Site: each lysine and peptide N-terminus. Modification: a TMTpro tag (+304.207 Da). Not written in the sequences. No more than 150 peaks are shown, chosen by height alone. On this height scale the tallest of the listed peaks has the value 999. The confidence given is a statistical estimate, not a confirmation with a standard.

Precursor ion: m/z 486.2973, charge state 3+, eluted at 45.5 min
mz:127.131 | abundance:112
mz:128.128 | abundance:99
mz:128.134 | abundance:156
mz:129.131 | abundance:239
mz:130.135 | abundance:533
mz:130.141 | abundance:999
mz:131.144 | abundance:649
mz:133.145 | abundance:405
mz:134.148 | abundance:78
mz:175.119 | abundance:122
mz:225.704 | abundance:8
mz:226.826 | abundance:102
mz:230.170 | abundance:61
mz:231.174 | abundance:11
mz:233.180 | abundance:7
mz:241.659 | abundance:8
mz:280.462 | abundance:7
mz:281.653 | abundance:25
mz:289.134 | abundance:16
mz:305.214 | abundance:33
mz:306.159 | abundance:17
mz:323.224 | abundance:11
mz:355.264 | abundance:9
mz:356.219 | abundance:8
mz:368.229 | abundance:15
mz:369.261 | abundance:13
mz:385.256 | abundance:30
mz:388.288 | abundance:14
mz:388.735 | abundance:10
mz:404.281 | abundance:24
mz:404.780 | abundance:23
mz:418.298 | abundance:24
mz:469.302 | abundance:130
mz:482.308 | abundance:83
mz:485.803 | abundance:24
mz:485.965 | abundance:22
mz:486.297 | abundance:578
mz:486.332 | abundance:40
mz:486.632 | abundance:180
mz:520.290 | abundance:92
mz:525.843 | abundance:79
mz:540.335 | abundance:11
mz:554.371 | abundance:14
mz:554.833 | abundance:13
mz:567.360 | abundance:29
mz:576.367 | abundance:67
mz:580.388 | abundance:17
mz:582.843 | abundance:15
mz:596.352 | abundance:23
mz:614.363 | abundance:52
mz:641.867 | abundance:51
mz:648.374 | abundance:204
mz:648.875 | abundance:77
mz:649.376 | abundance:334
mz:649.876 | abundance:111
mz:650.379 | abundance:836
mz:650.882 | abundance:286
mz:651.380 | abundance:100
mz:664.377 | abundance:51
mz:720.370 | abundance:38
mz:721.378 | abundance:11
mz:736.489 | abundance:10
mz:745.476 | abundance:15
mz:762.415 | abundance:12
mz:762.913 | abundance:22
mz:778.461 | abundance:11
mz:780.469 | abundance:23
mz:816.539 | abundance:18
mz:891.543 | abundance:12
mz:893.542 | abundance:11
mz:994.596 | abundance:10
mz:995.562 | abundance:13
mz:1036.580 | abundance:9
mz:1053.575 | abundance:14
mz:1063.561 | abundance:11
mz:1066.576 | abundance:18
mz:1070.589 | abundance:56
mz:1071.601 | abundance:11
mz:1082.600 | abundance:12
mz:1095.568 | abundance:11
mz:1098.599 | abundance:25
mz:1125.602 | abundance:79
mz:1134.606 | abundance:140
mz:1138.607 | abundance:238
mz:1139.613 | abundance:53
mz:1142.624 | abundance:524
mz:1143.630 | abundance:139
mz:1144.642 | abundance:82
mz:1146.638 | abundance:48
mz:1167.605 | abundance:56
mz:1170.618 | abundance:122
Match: KAEITMR (0.90)
Modifications: only the fixed ones
Molecular formula: C51[13C]14H115N13[15N]4O17S
Mass error: -1.9 ppm
Share of listed intensity explained: 51%
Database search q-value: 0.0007
Protein match: Putative TPR domain protein (Bd0123, Q6MRG2)
Location: 152-158
Precursor neutral mass: 1455.870 Da
Fragment assignments:
- reporter ion, 130.141
- reporter ion, 131.144
- prec³⁺, 486.297
- reporter ion, 130.135
- reporter ion, 133.145
- reporter ion, 129.131
- prec³⁺ 13C, 486.632
- reporter ion, 128.134
- b3²⁺, 469.302
- y1, 175.119
- reporter ion, 127.131
- reporter ion, 128.128
- y4, 520.290
- b4²⁺, 525.843
- reporter ion, 134.148
- b5²⁺, 576.367
- y6, 720.370
- intact tag, 305.214
- b5-H2O²⁺, 567.360
- y2, 306.159
- y2-NH3, 289.134
- b1²⁺, 369.261
- y6 13C, 721.378

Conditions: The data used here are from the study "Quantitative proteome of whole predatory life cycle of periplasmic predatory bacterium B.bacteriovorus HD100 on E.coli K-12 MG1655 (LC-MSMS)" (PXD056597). Sample source (organism): Bdellovibrio bacteriovorus HD100. Experimental condition: strain: HD100 and K-12 MG1655; material: cell pellet; genotype: wild type; medium: Ca/HEPES buffer. The protein sample was treated with trypsin for digestion. Instrument = Orbitrap Fusion Lumos.